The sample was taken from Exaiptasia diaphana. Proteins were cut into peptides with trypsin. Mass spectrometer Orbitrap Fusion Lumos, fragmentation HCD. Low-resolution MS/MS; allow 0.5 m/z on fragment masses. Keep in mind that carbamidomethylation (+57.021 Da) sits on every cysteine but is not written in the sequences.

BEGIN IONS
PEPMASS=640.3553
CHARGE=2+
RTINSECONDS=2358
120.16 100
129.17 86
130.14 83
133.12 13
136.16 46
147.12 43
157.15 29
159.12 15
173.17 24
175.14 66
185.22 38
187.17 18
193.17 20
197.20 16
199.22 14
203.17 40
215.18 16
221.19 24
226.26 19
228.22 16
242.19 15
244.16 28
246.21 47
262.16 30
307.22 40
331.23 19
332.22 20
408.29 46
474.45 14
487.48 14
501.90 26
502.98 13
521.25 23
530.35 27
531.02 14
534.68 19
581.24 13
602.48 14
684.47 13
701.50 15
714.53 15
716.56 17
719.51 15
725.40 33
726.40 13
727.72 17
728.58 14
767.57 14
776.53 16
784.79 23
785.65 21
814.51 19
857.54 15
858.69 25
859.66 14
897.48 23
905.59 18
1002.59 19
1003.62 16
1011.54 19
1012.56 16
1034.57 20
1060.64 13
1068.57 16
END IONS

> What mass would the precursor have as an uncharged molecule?
It comes to 1278.696 Da, via (m/z − 1.00728) × 2.

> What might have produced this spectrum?
GYGPGFVKLDVK 0.99

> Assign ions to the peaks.
| m/z | ion |
|---|---|
| 120.16 | imm. F |
| 129.17 | y1-H2O |
| 246.21 | y2 |
| 136.16 | imm. Y |
| 147.12 | y1 |
| 203.17 | b2-H2O |
| 530.35 | y10++ |
| 501.90 | y9++ |
| 221.19 | b2 |
| 193.17 | a2 |
| 1034.57 | b10 |
| 1002.59 | y9 |
| 905.59 | y8 |
| 228.22 | y2-H2O |
| 701.50 | y6 |
| 474.45 | y4 |
| 602.48 | y5 |
| 684.47 | y6-NH3 |

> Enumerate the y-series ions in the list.
y1, y2, y4, y5, y6, y8, y9 and y10.

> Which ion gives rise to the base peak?
The annotation at m/z 120.16 is imm. F, which stands for the immonium ion of phenylalanine.

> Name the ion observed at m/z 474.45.
What appears at m/z 474.45 is y4, namely the last 4 residues (LDVK), charge 1+.

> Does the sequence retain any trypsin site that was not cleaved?
1 missed, following K8.